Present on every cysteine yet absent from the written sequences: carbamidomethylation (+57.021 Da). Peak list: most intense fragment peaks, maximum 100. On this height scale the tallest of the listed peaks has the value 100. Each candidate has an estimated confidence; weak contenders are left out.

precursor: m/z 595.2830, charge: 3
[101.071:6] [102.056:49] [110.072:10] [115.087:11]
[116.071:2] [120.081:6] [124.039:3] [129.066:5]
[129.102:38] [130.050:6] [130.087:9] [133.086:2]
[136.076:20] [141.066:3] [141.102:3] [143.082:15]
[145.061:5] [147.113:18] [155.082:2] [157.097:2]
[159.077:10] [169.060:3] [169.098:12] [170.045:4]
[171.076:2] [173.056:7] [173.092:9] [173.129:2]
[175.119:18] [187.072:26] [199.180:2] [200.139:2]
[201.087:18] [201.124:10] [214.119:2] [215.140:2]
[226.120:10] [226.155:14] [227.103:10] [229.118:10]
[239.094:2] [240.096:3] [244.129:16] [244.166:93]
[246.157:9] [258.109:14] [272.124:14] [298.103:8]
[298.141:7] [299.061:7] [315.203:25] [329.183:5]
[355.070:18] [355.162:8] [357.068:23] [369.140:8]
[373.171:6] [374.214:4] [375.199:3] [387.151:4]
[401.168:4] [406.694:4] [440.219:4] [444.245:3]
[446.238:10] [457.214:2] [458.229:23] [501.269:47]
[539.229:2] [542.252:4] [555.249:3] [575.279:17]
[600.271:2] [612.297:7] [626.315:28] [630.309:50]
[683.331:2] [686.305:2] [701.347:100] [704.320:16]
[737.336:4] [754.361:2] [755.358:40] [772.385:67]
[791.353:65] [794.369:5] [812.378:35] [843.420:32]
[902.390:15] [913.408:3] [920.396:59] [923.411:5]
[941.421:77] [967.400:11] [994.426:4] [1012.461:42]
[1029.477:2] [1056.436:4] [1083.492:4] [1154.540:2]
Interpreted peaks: 147.113 -> y1 | 244.166 -> y2 | 315.203 -> y3 | 444.245 -> y4 | 501.269 -> y5 | 630.309 -> y6 | 701.347 -> y7 | 772.385 -> y8 | 843.420 -> y9 | 1029.477 -> y11 | 200.139 -> b2 | 329.183 -> b3 | 458.229 -> b4 | 626.315 -> b6 | 755.358 -> b7 | 812.378 -> b8 | 406.694 -> b8²⁺ | 941.421 -> b9 | 1012.461 -> b10 | 1083.492 -> b11 | 542.252 -> b11²⁺ | 1154.540 -> b12 | 129.102 -> y1-H2O | 130.087 -> y1-NH3 | 226.155 -> y2-H2O | 612.297 -> y6-H2O | 683.331 -> y7-H2O | 440.219 -> b4-H2O | 794.369 -> b8-H2O | 923.411 -> b9-H2O | 115.087 -> int. AA-CO | 141.102 -> int. PA-CO | 143.082 -> int. AA | 159.077 -> int. EG-CO | 169.060 -> int. EG-H2O | 169.098 -> int. PA | 173.092 -> int. AE-CO | 187.072 -> int. EG | 201.087 -> int. AE | 214.119 -> int. AAA | 227.103 -> int. EP | 240.096 -> int. AEG-H2O | 258.109 -> int. AEG | 272.124 -> int. EAA | 298.141 -> int. EPA | 355.162 -> int. PAEG | 387.151 -> int. AEGE | 102.056 -> immonium E
Ranking:
  KAEEPAEGEAAAEGEAPK (prob. 0.99)
Mods: none
Chemical formula: C74H118N20O31
Mass error: -0.0 ppm
Share of listed intensity explained: 68%
Cleavages seen: 15 of 17
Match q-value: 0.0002
Source protein: DUF4201 domain-containing protein (Tb11.02.0210, Q386P9)
Residues: 336-353

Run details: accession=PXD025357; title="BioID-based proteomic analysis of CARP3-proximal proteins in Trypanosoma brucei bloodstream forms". Source organism: Trypanosoma brucei. Conditions of this sample: material: cells; time: bloodstream form. The digest was prepared with trypsin. Measured on Q Exactive. Charge deconvolution was applied to those fragments whose charge was readable.